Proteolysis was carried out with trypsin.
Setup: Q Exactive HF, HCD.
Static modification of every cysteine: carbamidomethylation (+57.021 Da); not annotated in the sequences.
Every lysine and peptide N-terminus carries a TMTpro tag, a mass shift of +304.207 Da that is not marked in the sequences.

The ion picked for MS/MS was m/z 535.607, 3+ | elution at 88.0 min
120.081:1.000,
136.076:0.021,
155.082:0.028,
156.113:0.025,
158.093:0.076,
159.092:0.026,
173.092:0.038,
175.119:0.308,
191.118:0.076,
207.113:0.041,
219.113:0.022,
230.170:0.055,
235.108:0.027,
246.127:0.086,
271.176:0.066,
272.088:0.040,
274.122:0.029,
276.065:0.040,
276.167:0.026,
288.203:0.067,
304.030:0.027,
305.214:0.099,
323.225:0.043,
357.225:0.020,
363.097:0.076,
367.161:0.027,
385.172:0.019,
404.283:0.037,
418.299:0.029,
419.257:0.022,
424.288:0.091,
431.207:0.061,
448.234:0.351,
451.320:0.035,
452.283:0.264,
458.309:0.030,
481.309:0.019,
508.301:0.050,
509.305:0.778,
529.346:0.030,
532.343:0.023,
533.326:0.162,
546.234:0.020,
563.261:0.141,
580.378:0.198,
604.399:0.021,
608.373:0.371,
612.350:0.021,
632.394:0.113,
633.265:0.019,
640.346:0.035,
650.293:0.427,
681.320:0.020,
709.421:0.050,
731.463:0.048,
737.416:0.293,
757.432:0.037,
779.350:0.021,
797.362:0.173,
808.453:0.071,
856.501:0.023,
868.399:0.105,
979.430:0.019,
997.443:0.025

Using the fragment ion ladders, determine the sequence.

The precursor appears at m/z 535.607 with charge 3+; its neutral mass is 1603.799 Da.

y series, C-terminal end first, starting from the mass of water plus a proton (19.018):
y1 175.119: +156.101 = R
y2 288.203: +113.084 = L/I
y3 448.234: +160.031 = C(+57.02)
y4 563.261: +115.027 = D
y5 650.293: +87.032 = S
y6 797.362: +147.069 = F
y7 868.399: +71.037 = A
y8 997.443: +129.044 = E
Mass difference, last y ion to MH+: 607.36 = possibly F + R, or M(+15.99) + R, after taking off the terminal +304.21

The b ladder begins at 1.007 (a proton) and is read from the N-terminus:
b1 452.283: +451.276 = F with the terminal +304.21
b2 509.305: +57.022 = G
b3 608.373: +99.068 = V
b4 737.416: +129.043 = E
b5 808.453: +71.037 = A

The peptide in the match is FGVEAFSDCLR, at 1603.799 Da by calculation. The steps do not tell L from I, so the letters chosen there are not shown by the ladders.

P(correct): 0.99
Ion assignments: 120.081 -> immonium F, 158.093 -> y1-NH3, 175.119 -> y1, 191.118 -> internal AF-CO, 207.113 -> internal FS-CO, 219.113 -> internal AF, 235.108 -> internal FS, 246.127 -> internal CL-CO, 271.176 -> y2-NH3, 274.122 -> internal CL, 276.065 -> internal DC, 288.203 -> y2, 305.214 -> cleaved tag, 363.097 -> internal SDC, 424.288 -> a1, 431.207 -> y3-NH3, 448.234 -> y3, 452.283 -> b1, 481.309 -> a2, 509.305 -> b2, 546.234 -> y4-NH3, 563.261 -> y4, 580.378 -> a3, 608.373 -> b3, 633.265 -> y5-NH3, 650.293 -> y5, 709.421 -> a4, 737.416 -> b4, 779.350 -> y6-H2O, 797.362 -> y6, 808.453 -> b5, 868.399 -> y7, 979.430 -> y8-H2O, 997.443 -> y8